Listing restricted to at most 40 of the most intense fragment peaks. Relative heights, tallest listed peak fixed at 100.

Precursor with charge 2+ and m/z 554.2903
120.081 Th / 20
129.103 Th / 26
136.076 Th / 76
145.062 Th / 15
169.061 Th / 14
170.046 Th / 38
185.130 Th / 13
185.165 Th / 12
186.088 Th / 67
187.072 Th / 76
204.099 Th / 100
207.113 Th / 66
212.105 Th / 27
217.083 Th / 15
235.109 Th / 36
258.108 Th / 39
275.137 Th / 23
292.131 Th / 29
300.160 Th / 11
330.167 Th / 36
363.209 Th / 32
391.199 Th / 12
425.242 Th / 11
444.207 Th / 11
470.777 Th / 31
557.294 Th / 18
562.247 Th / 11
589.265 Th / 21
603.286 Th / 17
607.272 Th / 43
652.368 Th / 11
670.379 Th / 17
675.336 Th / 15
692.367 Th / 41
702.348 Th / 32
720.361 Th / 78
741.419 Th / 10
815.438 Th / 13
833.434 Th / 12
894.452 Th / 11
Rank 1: YAGVSELLANA, confident
Modified residues: none; Bonds covered: 7 of 10; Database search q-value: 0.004; Measured neutral mass: 1106.566 Da
What each peak is: 136.076 [imm(Y)], 185.130 [internal-LA], 186.088 [y2-H2O], 187.072 [y2-NH3], 204.099 [y2], 207.113 [a2], 217.083 [internal-SE], 235.109 [b2], 258.108 [y3-NH3], 275.137 [y3], 292.131 [b3], 330.167 [internal-SEL], 391.199 [b4], 589.265 [b6-H2O], 607.272 [b6], 692.367 [a7], 702.348 [b7-H2O], 720.361 [b7], 815.438 [b8-H2O]

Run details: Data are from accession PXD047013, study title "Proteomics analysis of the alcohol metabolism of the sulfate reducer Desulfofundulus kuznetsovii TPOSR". Sample species: Desulfofundulus sp. TPOSR. The sample: strain: TPOSR (DSM 110707); genome: GCF_011393055.1; material: cells; treatment: lactate (20 mM) as electron donor; time: mid-exponential phase. The digesting enzyme was trypsin. These are HCD spectra acquired on Orbitrap Exploris 480.